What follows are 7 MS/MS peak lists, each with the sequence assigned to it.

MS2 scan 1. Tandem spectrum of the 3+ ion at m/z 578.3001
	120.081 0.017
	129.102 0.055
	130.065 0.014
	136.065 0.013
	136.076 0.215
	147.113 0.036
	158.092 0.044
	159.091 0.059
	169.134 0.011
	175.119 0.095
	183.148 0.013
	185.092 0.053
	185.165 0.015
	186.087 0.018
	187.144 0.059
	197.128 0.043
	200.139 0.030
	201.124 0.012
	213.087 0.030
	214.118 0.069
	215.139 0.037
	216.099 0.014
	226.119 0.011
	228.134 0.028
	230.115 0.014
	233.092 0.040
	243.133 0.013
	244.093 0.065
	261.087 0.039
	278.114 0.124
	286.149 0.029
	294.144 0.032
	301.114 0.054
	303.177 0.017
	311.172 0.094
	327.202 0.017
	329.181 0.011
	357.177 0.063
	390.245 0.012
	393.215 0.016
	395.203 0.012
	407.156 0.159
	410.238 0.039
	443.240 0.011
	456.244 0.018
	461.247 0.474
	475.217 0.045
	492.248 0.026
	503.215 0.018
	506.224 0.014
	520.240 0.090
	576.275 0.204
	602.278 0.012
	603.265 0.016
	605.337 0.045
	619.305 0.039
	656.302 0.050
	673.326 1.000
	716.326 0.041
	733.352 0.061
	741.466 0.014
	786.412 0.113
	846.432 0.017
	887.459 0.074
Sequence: YNEIVNITLPDGTQR 99%
Calculated mass: 1731.8792 Da
Mass error: -0.4 ppm
Residues whose order the peaks leave open: Y1-N2, G12-T13
Matched peaks:
673.33,y6
461.25,y4
136.08,imm. Y
576.28,y5
407.16,b3
278.11,b2
786.41,y7
175.12,y1
311.17,NIT-H2O internal
520.24,b4
887.46,y8
214.12,VN internal
244.09,NE internal
357.18,NEI internal
733.35,b6
187.14,IT-CO internal
185.09,PD-CO internal
656.30,y6-NH3
158.09,y1-NH3
197.13,IT-H2O internal
716.33,b6-NH3
261.09,b2-NH3
619.31,b5
215.14,IT internal
200.14,NI-CO internal
213.09,PD internal
286.15,y2-NH3
228.13,NI internal
492.25,a4
456.24,NEIV internal
503.22,b4-NH3
303.18,y2
327.20,IVN internal
846.43,b7
230.12,TQ internal
216.10,NE-CO internal
243.13,EI internal
602.28,b5-NH3
443.24,y4-H2O
329.18,NIT internal

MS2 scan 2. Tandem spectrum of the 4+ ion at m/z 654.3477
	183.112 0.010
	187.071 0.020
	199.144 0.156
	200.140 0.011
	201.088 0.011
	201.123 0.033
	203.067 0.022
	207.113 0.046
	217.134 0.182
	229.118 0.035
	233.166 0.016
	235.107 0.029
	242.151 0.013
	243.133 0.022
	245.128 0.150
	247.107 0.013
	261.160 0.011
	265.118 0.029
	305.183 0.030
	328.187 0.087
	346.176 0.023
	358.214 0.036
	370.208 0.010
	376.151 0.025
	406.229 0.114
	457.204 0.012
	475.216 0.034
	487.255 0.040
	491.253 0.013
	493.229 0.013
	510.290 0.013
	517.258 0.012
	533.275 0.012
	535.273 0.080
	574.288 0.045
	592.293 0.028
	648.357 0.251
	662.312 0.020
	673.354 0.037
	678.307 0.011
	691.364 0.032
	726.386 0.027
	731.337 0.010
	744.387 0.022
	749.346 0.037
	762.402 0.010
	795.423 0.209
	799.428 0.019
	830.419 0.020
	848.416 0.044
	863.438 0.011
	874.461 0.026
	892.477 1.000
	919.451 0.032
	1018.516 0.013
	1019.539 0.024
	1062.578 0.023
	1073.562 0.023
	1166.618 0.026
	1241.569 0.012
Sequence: VVEYTVAKEFADSLGIPFLETSAK 99%
Calculated mass: 2613.3578 Da
Mass error: +1.5 ppm
Residues whose order the peaks leave open: K8-E9, A11-L14, G15-I16, S22-K24
Matched peaks:
892.48,y8
648.36,y6
795.42,y7
217.13,PF-CO internal
199.14,b2
245.13,PF internal
406.23,y4
328.19,b3
535.27,y5
574.29,b5-H2O
487.26,PFLE internal
673.35,b6-H2O
358.21,IPF internal
229.12,VE internal
201.12,y2-NH3
691.36,b6
305.18,y3
265.12,YT internal
592.29,b5
1166.62,b10
874.46,y8-H2O
1019.54,b9
1062.58,y10
243.13,LE internal
203.07,DS internal
744.39,b7-H2O
187.07,AD internal
233.17,FL-CO internal
491.25,b4
493.23,VEYT internal
247.11,YT-H2O internal
517.26,y5-H2O
200.14,y2-H2O
261.16,FL internal
762.40,b7

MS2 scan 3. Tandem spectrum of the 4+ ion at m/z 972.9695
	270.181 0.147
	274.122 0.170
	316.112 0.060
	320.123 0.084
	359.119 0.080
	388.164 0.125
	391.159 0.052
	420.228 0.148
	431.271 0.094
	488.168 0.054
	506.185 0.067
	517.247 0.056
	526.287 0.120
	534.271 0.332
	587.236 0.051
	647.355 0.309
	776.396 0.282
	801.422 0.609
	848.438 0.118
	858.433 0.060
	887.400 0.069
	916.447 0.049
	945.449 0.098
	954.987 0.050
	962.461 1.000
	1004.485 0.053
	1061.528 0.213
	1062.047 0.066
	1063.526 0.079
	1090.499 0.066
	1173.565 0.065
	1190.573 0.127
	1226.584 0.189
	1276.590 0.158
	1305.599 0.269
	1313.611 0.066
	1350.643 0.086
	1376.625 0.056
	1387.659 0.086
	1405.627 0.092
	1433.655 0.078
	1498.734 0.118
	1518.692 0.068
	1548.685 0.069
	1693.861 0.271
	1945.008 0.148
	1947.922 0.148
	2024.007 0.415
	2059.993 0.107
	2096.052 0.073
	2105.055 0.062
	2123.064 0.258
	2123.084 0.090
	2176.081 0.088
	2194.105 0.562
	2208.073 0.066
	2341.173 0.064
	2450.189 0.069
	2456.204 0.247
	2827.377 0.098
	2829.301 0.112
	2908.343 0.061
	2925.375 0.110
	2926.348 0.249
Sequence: LC(+57.02)NLDDRPLESGKPVTLDVAFDGADEVDAELNC(+57.02)IK 99%
Calculated mass: 3887.8557 Da
Mass error: -1.8 ppm
Residues whose order the peaks leave open: L1-C2, L4-R7, P8-E10, G12-K13, P14-L17, D28-A29, C33-K35
Matched peaks:
962.46,y8
2194.11,b20
2024.01,b18
534.27,y4
647.36,y5
776.40,y6
1305.60,y11
2456.20,b22
1061.53,y9
1226.58,b10
274.12,b2
420.23,y3
1190.57,y10
388.16,b3
526.29,PVTLD internal
1498.73,b13
2123.08,b19
1387.66,y26-H2O^2
320.12,FDG internal
359.12,DGAD internal
1433.66,y13
887.40,b7
1548.69,y14
1313.61,b11
1062.05,b19^2
2341.17,b21
2105.06,b19-H2O
316.11,ADE internal
517.25,y4-NH3
1376.63,y12
391.16,AFDG internal
954.99,b17^2

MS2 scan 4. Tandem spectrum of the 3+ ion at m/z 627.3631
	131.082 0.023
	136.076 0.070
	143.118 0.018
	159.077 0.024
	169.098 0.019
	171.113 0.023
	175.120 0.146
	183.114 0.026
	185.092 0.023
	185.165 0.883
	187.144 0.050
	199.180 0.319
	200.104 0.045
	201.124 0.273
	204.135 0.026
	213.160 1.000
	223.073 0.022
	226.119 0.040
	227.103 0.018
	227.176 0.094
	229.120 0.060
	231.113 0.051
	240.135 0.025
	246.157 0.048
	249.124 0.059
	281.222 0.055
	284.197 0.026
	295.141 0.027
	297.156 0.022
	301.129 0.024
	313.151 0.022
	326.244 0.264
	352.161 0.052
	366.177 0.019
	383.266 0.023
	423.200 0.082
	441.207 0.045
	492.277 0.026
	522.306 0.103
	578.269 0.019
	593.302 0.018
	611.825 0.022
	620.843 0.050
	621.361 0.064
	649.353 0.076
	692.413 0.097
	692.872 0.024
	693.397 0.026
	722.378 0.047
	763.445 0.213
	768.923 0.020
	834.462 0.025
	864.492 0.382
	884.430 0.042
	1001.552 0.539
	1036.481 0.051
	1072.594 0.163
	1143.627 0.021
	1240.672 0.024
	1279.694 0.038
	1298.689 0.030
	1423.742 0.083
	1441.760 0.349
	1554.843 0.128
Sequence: IVIIGSGPAAHTAAVYLAR 99%
Calculated mass: 1879.0680 Da
Mass error: -0.3 ppm
Residues whose order the peaks leave open: I1-V2, A14-V15, Y16-L17
Matched peaks:
213.16,b2
185.17,a2
1001.55,y9
864.49,y8
1441.76,y15
199.18,II-CO internal
326.24,b3
763.45,y7
1072.59,y10
175.12,y1
1554.84,y16
522.31,y4
692.41,y6
227.18,II internal
1423.74,y15-H2O
649.35,y13^2
136.08,imm. Y
620.84,y12^2
246.16,y2
226.12,GPA internal
1279.69,y13-H2O
284.20,IIG internal
492.28,y9-H2O^2
240.14,PAA internal
834.46,y17^2
692.87,y14^2
1240.67,y12
171.11,IG internal
383.27,VIIG internal
313.15,SGPA internal
297.16,GPAA internal
1143.63,y11
768.92,y16-H2O^2
169.10,PA internal
143.12,IG-CO internal

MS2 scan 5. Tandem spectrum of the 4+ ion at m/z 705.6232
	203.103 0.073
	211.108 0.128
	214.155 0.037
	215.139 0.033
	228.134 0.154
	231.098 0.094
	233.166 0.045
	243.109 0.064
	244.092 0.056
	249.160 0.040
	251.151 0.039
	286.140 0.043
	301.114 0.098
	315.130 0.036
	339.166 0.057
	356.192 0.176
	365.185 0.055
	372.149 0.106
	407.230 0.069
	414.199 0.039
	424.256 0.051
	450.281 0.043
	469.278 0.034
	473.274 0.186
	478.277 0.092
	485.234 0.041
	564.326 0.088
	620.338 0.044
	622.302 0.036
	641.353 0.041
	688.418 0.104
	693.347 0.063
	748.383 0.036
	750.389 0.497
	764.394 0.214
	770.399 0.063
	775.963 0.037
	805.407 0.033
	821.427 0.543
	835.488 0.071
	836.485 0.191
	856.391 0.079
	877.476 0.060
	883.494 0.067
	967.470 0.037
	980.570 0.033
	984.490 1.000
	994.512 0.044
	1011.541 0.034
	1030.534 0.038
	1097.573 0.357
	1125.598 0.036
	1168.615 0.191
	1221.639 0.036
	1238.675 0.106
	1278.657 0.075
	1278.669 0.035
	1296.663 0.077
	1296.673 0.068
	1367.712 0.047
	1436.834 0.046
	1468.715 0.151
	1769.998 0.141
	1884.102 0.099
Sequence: LNQILRIEEELGDQAIYAGENFRK 99%
Calculated mass: 2818.4614 Da
Mass error: +0.8 ppm
Residues whose order the peaks leave open: L1-N2, L5-E10, G12-D13, G19-E20, F22-K24
Matched peaks:
984.49,y8
821.43,y7
750.39,y6
1097.57,y9
1168.62,y10
356.19,b3
228.13,b2
1468.72,y13
211.11,b2-NH3
1238.68,b10
372.15,GDQA internal
301.11,GDQ internal
564.33,y4
1278.66,y11-H2O
1296.67,y11
243.11,NQ internal
339.17,b3-NH3
244.09,DQ internal
450.28,y3
286.14,LGD internal
414.20,LGDQ internal
967.47,y8-NH3
1221.64,b10-NH3
315.13,DQA internal
469.28,b4

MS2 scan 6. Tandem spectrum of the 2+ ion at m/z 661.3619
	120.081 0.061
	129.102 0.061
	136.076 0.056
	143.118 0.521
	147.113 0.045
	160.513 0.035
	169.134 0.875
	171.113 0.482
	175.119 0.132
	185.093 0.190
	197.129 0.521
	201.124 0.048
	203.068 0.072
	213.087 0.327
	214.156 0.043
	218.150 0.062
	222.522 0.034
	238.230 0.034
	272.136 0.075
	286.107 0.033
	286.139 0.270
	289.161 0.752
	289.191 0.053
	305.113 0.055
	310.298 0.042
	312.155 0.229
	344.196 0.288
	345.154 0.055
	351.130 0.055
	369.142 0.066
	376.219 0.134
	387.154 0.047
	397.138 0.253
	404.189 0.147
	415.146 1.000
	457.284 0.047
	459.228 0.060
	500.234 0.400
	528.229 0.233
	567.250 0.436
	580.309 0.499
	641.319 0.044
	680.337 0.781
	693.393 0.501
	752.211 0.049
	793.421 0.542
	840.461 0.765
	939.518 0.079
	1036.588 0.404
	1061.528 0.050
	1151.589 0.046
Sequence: VADPVFIGFSAAK 99%
Calculated mass: 1320.7078 Da
Mass error: +1.1 ppm
Residues whose order the peaks leave open: V1-A2, G8-F9
Matched peaks:
840.46,y8
143.12,a2
693.39,y7
580.31,y6
171.11,b2
1036.59,y10
344.20,PVF internal
286.14,b3
312.16,DPV internal
376.22,y4
939.52,y9
218.15,y2
120.08,imm. F
129.10,y1-H2O
289.19,y3
201.12,y2-NH3
457.28,PVFI internal
147.11,y1

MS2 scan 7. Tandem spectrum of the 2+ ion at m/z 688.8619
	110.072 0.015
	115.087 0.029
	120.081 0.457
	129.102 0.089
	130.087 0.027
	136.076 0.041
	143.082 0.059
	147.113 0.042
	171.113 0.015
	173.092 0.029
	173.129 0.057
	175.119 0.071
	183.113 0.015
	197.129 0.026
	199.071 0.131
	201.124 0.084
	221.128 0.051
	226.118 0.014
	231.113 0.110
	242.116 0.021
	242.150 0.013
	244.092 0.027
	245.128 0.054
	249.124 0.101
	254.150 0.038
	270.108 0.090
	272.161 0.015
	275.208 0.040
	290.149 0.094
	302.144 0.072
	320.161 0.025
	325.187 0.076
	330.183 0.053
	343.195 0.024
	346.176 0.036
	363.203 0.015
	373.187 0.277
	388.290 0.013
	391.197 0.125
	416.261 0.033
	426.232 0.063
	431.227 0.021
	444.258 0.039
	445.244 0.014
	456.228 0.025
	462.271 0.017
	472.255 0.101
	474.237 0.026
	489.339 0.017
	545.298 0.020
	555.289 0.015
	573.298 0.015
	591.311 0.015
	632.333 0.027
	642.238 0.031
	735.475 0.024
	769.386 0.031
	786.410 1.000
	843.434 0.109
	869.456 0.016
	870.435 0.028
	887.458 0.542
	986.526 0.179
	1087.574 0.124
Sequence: AAFTVTPGSEQIR 99%
Calculated mass: 1375.7096 Da
Mass error: -0.2 ppm
Residues whose order the peaks leave open: P7-G8, Q11-I12
Matched peaks:
786.41,y7
887.46,y8
120.08,imm. F
373.19,b4-H2O
986.53,y9
391.20,b4
1087.57,y10
231.11,FT-H2O internal
472.26,b5-H2O
249.12,FT internal
290.15,b3
201.12,TV internal
175.12,y1
143.08,b2
173.13,TV-CO internal
221.13,FT-CO internal
416.26,y3
769.39,y7-NH3
115.09,a2
870.44,y8-NH3
632.33,y5
320.16,AFT internal
242.12,PGS internal
545.30,y4
573.30,b6-H2O
363.20,a4
591.31,b6
183.11,TV-H2O internal
242.15,QI internal

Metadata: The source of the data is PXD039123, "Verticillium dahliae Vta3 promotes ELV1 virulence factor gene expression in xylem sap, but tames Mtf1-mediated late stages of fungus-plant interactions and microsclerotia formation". The sample is from Verticillium dahliae JR2. Protease used: trypsin. Analysis was carried out on Q Exactive HF. Multiply charged fragments may be listed at their singly charged m/z, since the data were charge-deconvoluted.